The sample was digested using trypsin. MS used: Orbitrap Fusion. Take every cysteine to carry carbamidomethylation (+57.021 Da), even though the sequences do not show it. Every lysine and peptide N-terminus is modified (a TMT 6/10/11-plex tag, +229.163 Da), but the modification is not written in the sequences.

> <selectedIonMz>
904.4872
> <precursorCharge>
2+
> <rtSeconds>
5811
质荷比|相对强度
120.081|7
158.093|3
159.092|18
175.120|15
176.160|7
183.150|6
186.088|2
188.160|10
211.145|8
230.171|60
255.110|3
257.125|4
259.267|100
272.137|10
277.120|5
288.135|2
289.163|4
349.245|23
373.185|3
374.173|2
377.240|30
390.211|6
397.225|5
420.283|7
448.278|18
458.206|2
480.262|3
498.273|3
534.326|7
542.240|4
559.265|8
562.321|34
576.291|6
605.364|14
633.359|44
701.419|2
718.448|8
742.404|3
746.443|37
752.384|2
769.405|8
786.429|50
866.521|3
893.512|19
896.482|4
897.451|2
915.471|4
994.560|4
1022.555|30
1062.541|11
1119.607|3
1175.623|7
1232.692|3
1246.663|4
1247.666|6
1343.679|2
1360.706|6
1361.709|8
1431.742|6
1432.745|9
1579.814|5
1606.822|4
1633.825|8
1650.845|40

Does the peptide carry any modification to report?
None.

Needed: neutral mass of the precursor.
That works out to 1806.960 Da: (m/z − 1.00728) × 2.

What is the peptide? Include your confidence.
FANAIFEPLWTNR [0.99]

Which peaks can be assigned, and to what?
y1 (175.120) | y2 (289.163) | y3 (390.211) | y4 (576.291) | y6 (786.429) | y7 (915.471) | y8 (1062.541) | y9 (1175.623) | y10 (1246.663) | y11 (1360.706) | y12 (1431.742) | b1 (377.240) | b2 (448.278) | b3 (562.321) | b4 (633.359) | b5 (746.443) | b6 (893.512) | b7 (1022.555) | b8 (1119.607) | b9 (1232.692) | y1-NH3 (158.093) | y2-NH3 (272.137) | y3-NH3 (373.185) | y4-NH3 (559.265) | y6-NH3 (769.405) | y11-NH3 (1343.679) | a1 (349.245) | a2 (420.283) | a3 (534.326) | a4 (605.364) | a5 (718.448) | a7 (994.560) | internal-PL-CO (183.150) | internal-AN (186.088) | internal-PL (211.145) | internal-ANA (257.125) | internal-FE (277.120) | internal-WT (288.135) | internal-FEP (374.173) | internal-PLW (397.225) | internal-PLWT (498.273) | immonium F (120.081) | immonium W (159.092) | tag ion (230.171) | y10 M+1 (1247.666) | y11 M+1 (1361.709) | y12 M+1 (1432.745)

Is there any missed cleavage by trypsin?
The peptide contains none.

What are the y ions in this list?
y1, y2, y3, y4, y6, y7, y8, y9, y10, y11 and y12.

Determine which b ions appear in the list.
b1, b2, b3, b4, b5, b6, b7, b8 and b9.

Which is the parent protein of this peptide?
Glucose-6-phosphate 1-dehydrogenase (zwf, P54547), residues 194 to 206.